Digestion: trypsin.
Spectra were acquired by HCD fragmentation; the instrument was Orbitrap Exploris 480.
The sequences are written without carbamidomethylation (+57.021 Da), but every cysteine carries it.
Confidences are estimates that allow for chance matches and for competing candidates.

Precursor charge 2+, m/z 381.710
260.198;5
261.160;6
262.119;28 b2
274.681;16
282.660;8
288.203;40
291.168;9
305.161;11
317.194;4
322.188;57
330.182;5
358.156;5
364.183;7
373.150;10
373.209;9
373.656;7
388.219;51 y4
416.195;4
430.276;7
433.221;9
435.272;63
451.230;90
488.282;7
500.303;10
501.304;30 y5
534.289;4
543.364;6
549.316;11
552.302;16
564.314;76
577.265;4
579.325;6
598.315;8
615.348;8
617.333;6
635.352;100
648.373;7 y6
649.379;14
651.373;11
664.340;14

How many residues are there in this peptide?
7 amino acid residues.

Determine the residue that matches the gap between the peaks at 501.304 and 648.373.
The residue mass of phenylalanine (F) is 147.068, which matches the gap of 147.069.

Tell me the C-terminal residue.
A = alanine.

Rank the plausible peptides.
* NFLIANA (confidence 0.98)

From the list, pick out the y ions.
y4, y5 and y6.

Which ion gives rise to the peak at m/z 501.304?
Ion y5 is the peak at m/z 501.304: the last 5 residues (LIANA), charge 1+.

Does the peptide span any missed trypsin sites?
There are none.